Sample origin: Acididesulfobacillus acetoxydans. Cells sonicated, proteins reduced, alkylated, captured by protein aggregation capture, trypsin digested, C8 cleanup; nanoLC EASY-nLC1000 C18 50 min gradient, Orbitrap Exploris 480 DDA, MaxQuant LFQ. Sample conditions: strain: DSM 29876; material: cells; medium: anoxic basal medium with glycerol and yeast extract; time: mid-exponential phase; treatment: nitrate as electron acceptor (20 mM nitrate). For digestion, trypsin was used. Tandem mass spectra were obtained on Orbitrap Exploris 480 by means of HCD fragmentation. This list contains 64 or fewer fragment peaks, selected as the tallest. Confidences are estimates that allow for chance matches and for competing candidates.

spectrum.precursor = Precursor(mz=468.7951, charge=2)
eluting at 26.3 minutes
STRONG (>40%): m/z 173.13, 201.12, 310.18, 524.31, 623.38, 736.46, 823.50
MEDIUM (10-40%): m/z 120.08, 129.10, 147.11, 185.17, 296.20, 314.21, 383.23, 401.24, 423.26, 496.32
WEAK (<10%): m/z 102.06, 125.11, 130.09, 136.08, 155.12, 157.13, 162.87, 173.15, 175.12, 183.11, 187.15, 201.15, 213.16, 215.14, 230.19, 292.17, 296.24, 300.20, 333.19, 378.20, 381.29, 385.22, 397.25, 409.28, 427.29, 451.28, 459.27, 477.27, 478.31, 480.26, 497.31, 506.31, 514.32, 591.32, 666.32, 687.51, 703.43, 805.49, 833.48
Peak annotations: 147.11 -> y1, 310.18 -> y2, 423.26 -> y3, 524.31 -> y4, 623.38 -> y5, 736.46 -> y6, 823.50 -> y7, 201.12 -> b2, 314.21 -> b3, 514.32 -> b5, 129.10 -> y1-H2O, 130.09 -> y1-NH3, 292.17 -> y2-H2O, 805.49 -> y7-H2O, 183.11 -> b2-H2O, 296.20 -> b3-H2O, 496.32 -> b5-H2O, 173.13 -> a2, 185.17 -> int LV-CO, 187.15 -> int TI-CO, 213.16 -> int LV, 215.14 -> int TI, 300.20 -> int SLV, 401.24 -> int SLVT, 427.29 -> int LVTI, 136.08 -> imm(Y)
ID: LSLVTIYK
Conf.: 99%
Alternatives: none
Elemental formula: C45H77N9O12
Precursor mass error: +6.9 ppm
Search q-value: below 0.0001
Protein match: Uncharacterized protein (DEACI_1894, A0A8S0X505)
Species: Acididesulfobacillus acetoxydans
Precursor neutral mass: 935.576 Da
Residues the ladder does not order: none
Likely co-fragmented peptide: KDLAYFGEFGTR, charge 3, m/z 468.57; its peaks: 175.12 -> y1, 333.19 -> y3, 480.26 -> y4, 591.32 -> b5, 666.32 -> y6